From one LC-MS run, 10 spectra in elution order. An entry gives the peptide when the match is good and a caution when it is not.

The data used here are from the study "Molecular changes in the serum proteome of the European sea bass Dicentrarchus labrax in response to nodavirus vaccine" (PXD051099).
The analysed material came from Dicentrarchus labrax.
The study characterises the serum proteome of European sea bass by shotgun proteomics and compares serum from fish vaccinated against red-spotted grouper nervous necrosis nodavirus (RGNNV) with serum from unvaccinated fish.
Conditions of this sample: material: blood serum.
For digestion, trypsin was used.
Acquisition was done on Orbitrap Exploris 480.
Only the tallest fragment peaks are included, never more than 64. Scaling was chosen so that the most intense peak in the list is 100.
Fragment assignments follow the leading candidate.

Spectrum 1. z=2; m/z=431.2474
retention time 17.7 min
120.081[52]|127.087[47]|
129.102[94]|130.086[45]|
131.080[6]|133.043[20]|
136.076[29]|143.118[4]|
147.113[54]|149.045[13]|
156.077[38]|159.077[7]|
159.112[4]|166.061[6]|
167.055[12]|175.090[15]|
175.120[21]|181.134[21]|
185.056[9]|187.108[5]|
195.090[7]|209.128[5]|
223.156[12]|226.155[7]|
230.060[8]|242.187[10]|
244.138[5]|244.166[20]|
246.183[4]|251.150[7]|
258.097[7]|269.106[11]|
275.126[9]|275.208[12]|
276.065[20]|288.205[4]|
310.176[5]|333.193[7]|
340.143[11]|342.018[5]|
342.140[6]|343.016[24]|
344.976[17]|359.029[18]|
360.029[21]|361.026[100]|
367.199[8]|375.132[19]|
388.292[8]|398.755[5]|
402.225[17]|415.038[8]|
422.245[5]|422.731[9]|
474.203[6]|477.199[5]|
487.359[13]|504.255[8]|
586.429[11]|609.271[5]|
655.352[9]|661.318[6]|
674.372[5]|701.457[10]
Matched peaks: [(129.102, "y1-18"), (130.086, "y1-17"), (133.043, "a1"), (147.113, "y1"), (275.208, "y2"), (276.065, "b2"), (375.132, "b3"), (388.292, "y3"), (422.245, "prec-18^2+"), (422.731, "prec-17^2+"), (474.203, "b4"), (487.359, "y4"), (586.429, "y5"), (701.457, "y6")]
Best candidate: C(cam)DVVLKK (0.99)
Chemical formula: C37H68N10O11S

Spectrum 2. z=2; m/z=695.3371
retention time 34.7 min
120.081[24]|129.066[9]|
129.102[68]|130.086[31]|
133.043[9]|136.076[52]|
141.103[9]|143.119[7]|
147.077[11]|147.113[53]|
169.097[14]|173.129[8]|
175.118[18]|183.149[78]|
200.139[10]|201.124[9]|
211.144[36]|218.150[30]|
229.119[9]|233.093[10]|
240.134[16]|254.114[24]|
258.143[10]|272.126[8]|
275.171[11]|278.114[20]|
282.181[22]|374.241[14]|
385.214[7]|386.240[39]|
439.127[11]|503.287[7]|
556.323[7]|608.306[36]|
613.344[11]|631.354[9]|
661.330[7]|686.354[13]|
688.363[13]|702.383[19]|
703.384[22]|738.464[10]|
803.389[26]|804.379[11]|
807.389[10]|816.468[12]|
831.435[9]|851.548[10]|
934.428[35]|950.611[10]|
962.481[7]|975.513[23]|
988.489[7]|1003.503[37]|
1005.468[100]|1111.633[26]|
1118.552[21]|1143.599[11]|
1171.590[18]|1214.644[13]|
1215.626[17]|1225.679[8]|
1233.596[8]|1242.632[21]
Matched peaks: [(129.102, "y1-18"), (130.086, "y1-17"), (147.077, "a2"), (147.113, "y1"), (254.114, "b3-18"), (258.143, "y2-17"), (272.126, "b3"), (275.171, "y2"), (282.181, "int PIA"), (374.241, "y3"), (385.214, "b4"), (503.287, "y4"), (608.306, "y11^2+"), (688.363, "y6"), (803.389, "y7"), (934.428, "y8"), (1005.468, "y9"), (1118.552, "y10")]
Best candidate: SSPIAMDNAEVQK (0.99)
Chemical formula: C57H96N16O22S
Protein's organism: Dicentrarchus labrax

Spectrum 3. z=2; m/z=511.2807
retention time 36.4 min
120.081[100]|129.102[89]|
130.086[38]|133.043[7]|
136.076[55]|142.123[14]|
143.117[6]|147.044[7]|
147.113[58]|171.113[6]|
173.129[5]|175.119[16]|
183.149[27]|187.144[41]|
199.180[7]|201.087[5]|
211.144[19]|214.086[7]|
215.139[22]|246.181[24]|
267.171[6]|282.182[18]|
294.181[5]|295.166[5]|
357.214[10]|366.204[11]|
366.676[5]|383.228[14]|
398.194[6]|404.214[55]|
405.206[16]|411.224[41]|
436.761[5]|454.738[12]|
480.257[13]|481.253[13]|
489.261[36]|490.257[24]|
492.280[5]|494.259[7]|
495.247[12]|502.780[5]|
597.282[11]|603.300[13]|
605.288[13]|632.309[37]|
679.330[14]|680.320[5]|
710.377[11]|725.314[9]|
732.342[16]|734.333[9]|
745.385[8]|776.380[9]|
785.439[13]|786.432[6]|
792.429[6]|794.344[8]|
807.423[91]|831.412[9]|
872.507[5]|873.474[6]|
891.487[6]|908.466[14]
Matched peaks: [(129.102, "y1-18"), (130.086, "y1-17"), (147.113, "y1"), (187.144, "a2"), (215.139, "b2"), (246.181, "y2"), (282.182, "int PLA"), (294.181, "b3-18"), (357.214, "y3-18"), (383.228, "int TPLA"), (404.214, "y7^2+"), (454.738, "y8^2+"), (597.282, "y5"), (776.380, "b7"), (807.423, "y7"), (908.466, "y8")]
Best candidate: ITPLAEEVK plus a sodium ion in place of a proton (+21.982 Da), site not determined (0.90)
Protein's organism: Dicentrarchus labrax

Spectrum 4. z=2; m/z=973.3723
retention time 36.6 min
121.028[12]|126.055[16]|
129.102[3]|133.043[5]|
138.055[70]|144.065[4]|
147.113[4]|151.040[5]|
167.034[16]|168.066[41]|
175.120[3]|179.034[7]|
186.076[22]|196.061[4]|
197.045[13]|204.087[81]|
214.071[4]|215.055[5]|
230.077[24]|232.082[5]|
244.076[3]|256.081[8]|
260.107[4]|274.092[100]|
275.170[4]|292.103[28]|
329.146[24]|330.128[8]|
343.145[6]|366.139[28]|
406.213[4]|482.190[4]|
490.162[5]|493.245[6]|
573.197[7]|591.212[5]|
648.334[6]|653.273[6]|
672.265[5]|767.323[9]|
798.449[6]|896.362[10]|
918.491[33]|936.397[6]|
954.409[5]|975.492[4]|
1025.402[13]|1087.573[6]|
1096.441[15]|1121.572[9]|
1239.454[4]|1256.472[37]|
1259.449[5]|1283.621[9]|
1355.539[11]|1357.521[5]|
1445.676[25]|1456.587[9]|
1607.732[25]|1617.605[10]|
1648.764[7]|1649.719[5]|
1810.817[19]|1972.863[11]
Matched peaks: [(129.102, "y1-18"), (133.043, "C(cam) immonium"), (147.113, "y1"), (275.170, "y2"), (330.128, "b3"), (406.213, "y3"), (490.162, "b4"), (493.245, "y4"), (573.197, "b5-18"), (591.212, "b5"), (653.273, "y5"), (672.265, "b6-18"), (767.323, "y6"), (896.362, "y7"), (1025.402, "y8"), (1096.441, "y9"), (1239.454, "y10-17"), (1256.472, "y10"), (1355.539, "y11"), (1456.587, "y12")]
Best candidate: N(deam)DVC(cam)TVC(cam)AEENC(cam)SMQK (0.60) or other (0.40)

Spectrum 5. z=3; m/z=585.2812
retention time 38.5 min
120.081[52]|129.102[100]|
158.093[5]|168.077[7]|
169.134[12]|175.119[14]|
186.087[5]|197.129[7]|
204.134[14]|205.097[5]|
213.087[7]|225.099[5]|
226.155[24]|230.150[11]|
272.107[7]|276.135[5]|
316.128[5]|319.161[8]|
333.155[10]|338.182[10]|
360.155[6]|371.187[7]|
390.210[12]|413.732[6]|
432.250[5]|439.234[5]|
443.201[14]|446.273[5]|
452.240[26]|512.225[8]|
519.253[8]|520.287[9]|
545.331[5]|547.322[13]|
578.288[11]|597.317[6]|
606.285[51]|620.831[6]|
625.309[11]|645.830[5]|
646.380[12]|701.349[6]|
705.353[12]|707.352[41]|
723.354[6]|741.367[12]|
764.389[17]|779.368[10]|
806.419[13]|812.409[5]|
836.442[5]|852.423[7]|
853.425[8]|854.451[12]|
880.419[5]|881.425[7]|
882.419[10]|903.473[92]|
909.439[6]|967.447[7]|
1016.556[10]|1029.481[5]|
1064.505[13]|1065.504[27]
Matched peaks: [(129.102, "y1-18"), (204.134, "y2"), (272.107, "b2"), (319.161, "y3"), (432.250, "y4"), (545.331, "y5"), (646.380, "y6")]
Best candidate: C(pyrocam)KPC(cam)HNGGTLTLLDGK (0.40) or other (0.60)

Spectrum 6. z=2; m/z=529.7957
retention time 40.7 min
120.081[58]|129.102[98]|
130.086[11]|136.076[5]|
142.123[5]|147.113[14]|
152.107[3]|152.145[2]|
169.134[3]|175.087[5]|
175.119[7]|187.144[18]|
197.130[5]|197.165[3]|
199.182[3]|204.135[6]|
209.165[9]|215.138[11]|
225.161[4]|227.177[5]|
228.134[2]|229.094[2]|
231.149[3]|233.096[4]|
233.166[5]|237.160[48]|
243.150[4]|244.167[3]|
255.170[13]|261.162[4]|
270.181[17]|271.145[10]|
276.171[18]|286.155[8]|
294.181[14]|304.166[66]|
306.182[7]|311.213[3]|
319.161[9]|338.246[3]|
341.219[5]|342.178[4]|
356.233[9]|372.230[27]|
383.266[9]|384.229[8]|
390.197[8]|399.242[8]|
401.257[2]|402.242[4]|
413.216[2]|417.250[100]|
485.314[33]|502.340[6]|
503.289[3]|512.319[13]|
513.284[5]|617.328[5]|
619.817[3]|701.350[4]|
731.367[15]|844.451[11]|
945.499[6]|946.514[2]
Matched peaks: [(129.102, "y1-18"), (130.086, "y1-17"), (147.113, "y1"), (187.144, "a2"), (197.130, "b2-18"), (204.135, "y2"), (215.138, "b2"), (319.161, "y3"), (390.197, "y4"), (503.289, "y5"), (617.328, "y6"), (731.367, "y7"), (844.451, "y8"), (945.499, "y9")]
Best candidate: LTINNLAN(deam)GK (0.99)
Chemical formula: C45H79N13O16
Protein's organism: Dicentrarchus labrax

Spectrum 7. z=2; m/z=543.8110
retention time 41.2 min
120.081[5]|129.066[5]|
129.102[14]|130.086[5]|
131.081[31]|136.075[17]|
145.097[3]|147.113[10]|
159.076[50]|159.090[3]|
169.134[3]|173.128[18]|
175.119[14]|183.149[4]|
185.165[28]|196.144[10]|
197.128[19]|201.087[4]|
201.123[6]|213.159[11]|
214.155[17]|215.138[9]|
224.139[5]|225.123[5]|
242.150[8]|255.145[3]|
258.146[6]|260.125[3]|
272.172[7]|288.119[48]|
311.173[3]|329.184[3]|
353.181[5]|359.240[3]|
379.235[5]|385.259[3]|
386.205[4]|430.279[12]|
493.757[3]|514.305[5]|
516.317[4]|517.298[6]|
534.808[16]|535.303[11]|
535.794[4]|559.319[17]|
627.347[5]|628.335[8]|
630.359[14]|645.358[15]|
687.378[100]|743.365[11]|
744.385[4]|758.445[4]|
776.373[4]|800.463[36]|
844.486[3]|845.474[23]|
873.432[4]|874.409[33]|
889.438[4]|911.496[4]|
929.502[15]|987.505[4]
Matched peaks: [(129.102, "y1-18"), (130.086, "y1-17"), (147.113, "y1"), (214.155, "a2"), (224.139, "b2-18"), (225.123, "b2-17"), (242.150, "b2"), (258.146, "y2-18"), (311.173, "b3-18"), (329.184, "b3"), (386.205, "y3-18"), (517.298, "y4"), (534.808, "prec-18^2+"), (535.303, "prec-17^2+"), (628.335, "y5-17"), (645.358, "y5"), (758.445, "y6"), (845.474, "y7")]
Best candidate: QLSIQLQQ(deam)K (0.45) or QLSIQLQ(deam)QK (0.45) or QLSIQ(deam)LQQK (0.05)

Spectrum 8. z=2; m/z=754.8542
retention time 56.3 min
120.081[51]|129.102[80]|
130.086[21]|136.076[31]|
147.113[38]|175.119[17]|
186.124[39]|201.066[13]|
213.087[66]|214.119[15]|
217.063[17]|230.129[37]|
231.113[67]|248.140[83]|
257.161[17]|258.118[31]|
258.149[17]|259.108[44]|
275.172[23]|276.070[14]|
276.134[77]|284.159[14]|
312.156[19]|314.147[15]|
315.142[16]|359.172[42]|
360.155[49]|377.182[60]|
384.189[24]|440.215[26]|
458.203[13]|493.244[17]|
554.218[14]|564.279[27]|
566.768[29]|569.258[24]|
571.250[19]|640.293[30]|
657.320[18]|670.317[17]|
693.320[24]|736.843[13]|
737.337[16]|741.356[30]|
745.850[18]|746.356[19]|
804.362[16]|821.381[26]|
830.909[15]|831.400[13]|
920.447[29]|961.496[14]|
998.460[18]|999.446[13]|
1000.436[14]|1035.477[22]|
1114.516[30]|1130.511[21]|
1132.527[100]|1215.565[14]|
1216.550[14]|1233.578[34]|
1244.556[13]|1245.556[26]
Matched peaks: [(120.081, "F immonium"), (129.102, "y1-18"), (130.086, "y1-17"), (147.113, "y1"), (213.087, "int PD"), (248.140, "a2"), (257.161, "y2-18"), (258.149, "y2-17"), (259.108, "b2-17"), (275.172, "y2"), (276.134, "b2"), (312.156, "int PDV"), (359.172, "b3-18"), (360.155, "b3-17"), (377.182, "b3"), (440.215, "int PDVQ"), (493.244, "y3"), (564.279, "y4"), (566.768, "y9^2+"), (569.258, "int PDVQE"), (571.250, "b5-18"), (640.293, "int PDVQEA"), (670.317, "b6-18"), (693.320, "y5"), (745.850, "prec-18^2+"), (746.356, "prec-18^2+ isotope"), (821.381, "y6"), (920.447, "y7"), (998.460, "b9-18"), (999.446, "b9-17"), (1035.477, "y8"), (1114.516, "y9-18"), (1132.527, "y9"), (1215.565, "y10-18"), (1233.578, "y10")]
Best candidate: QFTPDVQEAW(diox)QK (0.90)
Chemical formula: C67H97N17O23

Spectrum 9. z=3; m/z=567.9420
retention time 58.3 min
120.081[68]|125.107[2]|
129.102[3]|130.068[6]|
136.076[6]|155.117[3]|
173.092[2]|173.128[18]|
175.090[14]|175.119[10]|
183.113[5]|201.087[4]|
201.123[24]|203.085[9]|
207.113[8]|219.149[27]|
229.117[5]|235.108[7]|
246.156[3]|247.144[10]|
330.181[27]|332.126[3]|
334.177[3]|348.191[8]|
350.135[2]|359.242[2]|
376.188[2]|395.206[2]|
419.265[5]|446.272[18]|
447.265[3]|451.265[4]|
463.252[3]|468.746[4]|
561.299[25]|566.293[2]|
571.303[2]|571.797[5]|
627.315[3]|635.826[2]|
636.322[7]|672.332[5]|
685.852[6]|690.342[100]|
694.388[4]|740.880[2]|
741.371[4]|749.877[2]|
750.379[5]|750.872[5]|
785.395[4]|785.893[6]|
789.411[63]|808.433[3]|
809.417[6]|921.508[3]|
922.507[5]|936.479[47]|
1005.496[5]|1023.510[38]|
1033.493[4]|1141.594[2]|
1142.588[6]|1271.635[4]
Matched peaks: [(136.076, "Y immonium"), (175.090, "a2"), (175.119, "y1"), (203.085, "b2"), (332.126, "b3"), (451.265, "y3"), (566.293, "y4"), (571.797, "y9^2+"), (627.315, "y10-18^2+"), (636.322, "y10^2+"), (685.852, "y11^2+"), (694.388, "y5"), (741.371, "y12-18^2+"), (750.379, "y12^2+"), (785.893, "y13^2+"), (809.417, "y6"), (922.507, "y7"), (1142.588, "y9"), (1271.635, "y10")]
Best candidate: MAEVEGYIN(deam)KDYLR (0.98)
Chemical formula: C75H116N18O25S
Protein's organism: Dicentrarchus labrax

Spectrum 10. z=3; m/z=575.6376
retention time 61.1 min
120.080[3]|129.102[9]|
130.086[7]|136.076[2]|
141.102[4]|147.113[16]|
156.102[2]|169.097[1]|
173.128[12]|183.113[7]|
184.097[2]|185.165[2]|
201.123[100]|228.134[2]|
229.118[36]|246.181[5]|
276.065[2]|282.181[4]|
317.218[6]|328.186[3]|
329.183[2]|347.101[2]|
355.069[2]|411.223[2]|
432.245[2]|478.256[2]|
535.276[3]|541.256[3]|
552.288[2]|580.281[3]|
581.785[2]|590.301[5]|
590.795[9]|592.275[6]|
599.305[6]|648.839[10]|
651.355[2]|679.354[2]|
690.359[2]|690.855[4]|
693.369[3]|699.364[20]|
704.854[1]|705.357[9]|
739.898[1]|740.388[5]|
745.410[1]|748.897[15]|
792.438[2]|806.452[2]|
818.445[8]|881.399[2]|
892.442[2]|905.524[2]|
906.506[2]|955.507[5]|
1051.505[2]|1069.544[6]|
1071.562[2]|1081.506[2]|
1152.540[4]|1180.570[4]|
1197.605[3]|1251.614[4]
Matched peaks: [(129.102, "y1-18"), (130.086, "y1-17"), (147.113, "y1"), (201.123, "a2"), (228.134, "int VQ"), (229.118, "b2"), (246.181, "y2"), (276.065, "int C(cam)D"), (317.218, "y3"), (328.186, "b3"), (329.183, "int TVQ"), (347.101, "int C(cam)DA"), (411.223, "b4-18"), (432.245, "y4"), (478.256, "y8^2+"), (535.276, "y9^2+"), (590.301, "y10-18^2+"), (590.795, "y10-17^2+"), (592.275, "y5"), (599.305, "y10^2+"), (648.839, "y11^2+"), (690.359, "y12-18^2+"), (690.855, "y12-17^2+"), (699.364, "y12^2+"), (704.854, "b12^2+"), (705.357, "y6"), (739.898, "y13-18^2+"), (740.388, "y13-17^2+"), (748.897, "y13^2+"), (818.445, "y7"), (955.507, "y8"), (1069.544, "y9"), (1180.570, "y10-17"), (1197.605, "y10")]
Best candidate: DLVTVQNHIIC(cam)DAVK (0.75) or other (0.25)